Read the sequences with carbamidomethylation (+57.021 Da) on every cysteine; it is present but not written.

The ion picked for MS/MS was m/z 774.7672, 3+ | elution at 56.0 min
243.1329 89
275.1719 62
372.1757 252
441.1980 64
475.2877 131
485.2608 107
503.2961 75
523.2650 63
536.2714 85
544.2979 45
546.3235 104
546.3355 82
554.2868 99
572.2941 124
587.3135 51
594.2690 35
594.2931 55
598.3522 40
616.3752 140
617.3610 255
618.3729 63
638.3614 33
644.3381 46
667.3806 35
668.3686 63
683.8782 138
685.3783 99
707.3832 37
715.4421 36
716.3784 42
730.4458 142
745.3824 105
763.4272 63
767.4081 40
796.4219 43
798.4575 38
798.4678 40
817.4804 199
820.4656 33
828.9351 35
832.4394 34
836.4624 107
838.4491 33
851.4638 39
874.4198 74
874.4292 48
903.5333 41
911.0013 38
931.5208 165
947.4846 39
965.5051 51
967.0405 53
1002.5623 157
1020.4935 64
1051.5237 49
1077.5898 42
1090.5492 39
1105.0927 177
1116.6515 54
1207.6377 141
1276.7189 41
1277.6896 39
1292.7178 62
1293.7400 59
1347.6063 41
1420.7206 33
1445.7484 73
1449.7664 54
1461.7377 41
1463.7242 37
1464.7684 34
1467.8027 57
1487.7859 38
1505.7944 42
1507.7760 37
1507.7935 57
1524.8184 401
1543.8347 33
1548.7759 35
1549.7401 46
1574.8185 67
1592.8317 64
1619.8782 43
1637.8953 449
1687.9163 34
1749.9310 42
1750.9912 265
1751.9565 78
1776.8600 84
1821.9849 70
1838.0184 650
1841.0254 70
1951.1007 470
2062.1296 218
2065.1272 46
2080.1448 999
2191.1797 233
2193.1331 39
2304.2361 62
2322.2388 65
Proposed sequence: IEELSLLGTHNIANSLAASIAGK (confident, 99%)
Molecular formula: C101H172N28O34 | Theoretical neutral mass: 2321.2591 Da | Share of listed intensity explained: 67% | Protein match: UDP-N-acetylmuramoylalanine--D-glutamate ligase (murD, A0A3M7LGJ2) | Location: 263-285 | Taxon: Chryseobacterium nematophagum | Precursor neutral mass: 2321.280 Da | Order not fixed by the main ion series: H10-N11, S19-I20, A21-K23
What each peak is: y21 (2080.1448), y19 (1838.0184), y20 (1951.1007), y17 (1637.8953), y16 (1524.8184), y18 (1750.9912), y7 (617.3610), b3 (372.1757), y22-H2O (2191.1797), y21-H2O (2062.1296), y9 (817.4804), y22++ (1105.0927), y10 (931.5208), y11 (1002.5623), y8 (730.4458), b11 (1207.6377), y14++ (683.8782), y5 (475.2877), b5 (572.2941), b4 (485.2608), y6 (546.3235), b6 (685.3783), b5-H2O (554.2868), b2 (243.1329), b15-H2O (1574.8185), b15 (1592.8317), y3 (275.1719), y15 (1467.8027), y16-NH3 (1507.7935), y15-H2O (1449.7664), y20-H2O++ (967.0405), a5 (544.2979), y17-H2O (1619.8782), b14 (1505.7944), b7 (798.4575), b14-H2O (1487.7859), y19-NH3++ (911.0013), b16-H2O (1687.9163)

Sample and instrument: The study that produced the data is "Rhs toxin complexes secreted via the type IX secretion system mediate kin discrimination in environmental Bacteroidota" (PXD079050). Biological source: Chryseobacterium nematophagum. Sample conditions: material: culture supernatant (secreted proteins); time: overnight culture; extract: TCA precipitation. Enzyme used for proteolysis: trypsin. Data were collected on timsTOF HT.